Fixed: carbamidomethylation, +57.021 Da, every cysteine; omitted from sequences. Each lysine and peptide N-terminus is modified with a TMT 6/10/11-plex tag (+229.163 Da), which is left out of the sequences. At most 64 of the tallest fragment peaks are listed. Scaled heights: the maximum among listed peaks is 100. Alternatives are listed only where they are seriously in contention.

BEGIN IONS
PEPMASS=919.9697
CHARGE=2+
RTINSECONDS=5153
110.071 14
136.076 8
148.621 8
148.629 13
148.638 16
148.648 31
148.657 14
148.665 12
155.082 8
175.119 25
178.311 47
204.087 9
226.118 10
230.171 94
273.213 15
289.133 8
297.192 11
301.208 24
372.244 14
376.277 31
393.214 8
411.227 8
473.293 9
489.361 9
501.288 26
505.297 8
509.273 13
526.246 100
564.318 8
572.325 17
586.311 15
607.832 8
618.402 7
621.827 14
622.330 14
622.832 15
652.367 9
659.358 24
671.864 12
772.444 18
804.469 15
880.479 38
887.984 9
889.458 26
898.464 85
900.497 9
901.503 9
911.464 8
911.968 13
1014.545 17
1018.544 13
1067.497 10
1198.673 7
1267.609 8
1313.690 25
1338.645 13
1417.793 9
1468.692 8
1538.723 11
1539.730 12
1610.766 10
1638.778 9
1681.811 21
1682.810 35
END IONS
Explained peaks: 175.119 -> y1 +R, 526.246 -> y4 +GYM, 1067.497 -> y9, 1267.609 -> y11 +SI, 1338.645 -> y12 +A, 1538.723 -> y14 +AE, 301.208 -> b1 +A, 372.244 -> b2 +A, 501.288 -> b3 +E, 572.325 -> b4 +A, 659.358 -> b5 +S, 772.444 -> b6 +I, 900.497 -> b7 +Q, 1014.545 -> b8 +N, 1198.673 -> b10 +LA, 1313.690 -> b11 +D, 289.133 -> y2-NH3, 273.213 -> a1, 473.293 -> a3, 911.464 -> p-NH3 2+, 136.076 -> immonium Y, 230.171 -> tag ion, 901.503 -> b7 iso1, 911.968 -> p-NH3 2+ iso1, 1539.730 -> y14 iso1
Interpretation: AAEASIQNLADGYMR (prob. 99%)
Modifications: only the fixed ones | Precursor mass error: +2.9 ppm | Explained intensity: 45% | Cleavages seen: 11 of 14 | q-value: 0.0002 | Order not shown by the fragments: L9-A10, G12-M14

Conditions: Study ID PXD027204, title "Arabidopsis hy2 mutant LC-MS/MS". The sample under study is from Arabidopsis thaliana. Conditions of this sample: strain: Col-4; material: seedlings; genotype: wild type; medium: half-strength Murashige and Skoog, 1% sucrose, agar; fraction: 5. The enzyme used for digestion was trypsin. The spectra come from Orbitrap Fusion Lumos, and fragmentation was by HCD.